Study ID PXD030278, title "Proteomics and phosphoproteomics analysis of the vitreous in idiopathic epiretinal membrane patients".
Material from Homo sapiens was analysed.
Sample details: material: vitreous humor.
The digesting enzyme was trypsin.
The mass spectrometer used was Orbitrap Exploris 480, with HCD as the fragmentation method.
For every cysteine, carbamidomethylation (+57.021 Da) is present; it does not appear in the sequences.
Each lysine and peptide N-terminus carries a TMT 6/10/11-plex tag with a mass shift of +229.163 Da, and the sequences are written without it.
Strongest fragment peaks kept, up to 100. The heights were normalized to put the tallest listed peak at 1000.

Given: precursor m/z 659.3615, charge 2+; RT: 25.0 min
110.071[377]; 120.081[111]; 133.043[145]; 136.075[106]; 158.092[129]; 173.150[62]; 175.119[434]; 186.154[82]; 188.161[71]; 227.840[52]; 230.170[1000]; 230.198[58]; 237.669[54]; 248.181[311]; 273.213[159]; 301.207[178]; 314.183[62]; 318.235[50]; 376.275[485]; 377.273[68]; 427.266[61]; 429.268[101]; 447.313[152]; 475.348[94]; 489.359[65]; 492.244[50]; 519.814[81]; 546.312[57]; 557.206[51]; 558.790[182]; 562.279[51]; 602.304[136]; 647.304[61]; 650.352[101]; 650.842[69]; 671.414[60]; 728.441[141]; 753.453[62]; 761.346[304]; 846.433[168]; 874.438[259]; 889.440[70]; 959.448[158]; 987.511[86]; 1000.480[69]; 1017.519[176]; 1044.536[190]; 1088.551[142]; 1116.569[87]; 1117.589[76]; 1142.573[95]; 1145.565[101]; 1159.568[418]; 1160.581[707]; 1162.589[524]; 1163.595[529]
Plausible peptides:
1. AQ[+0.9840]CGGGLLGVR (0.95)
Modified residues: deamidation on Q2
Theoretical neutral mass: 1316.7074 Da
Cleavages seen: 8 of 10
From protein: Versican core protein (VCAN, P13611)
Protein positions: 313-323
Observed mass: 1316.708 Da
Labelled peaks:
  133.043 imm. C(cam)
  158.092 y(1)-NH3
  175.119 y(1)
  230.170 tag ion
  273.213 a(1)
  301.207 b(1)
  314.183 y(3)-NH3
  427.266 y(4)-NH3
  562.279 a(3)
  647.304 b(4)
  650.352 p-H2O++
  650.842 p-NH3++
  671.414 y(7)
  728.441 y(8)
  761.346 b(6)
  846.433 a(7)
  874.438 b(7)
  987.511 b(8)
  1000.480 y(10)-NH3
  1017.519 y(10)
  1044.536 b(9)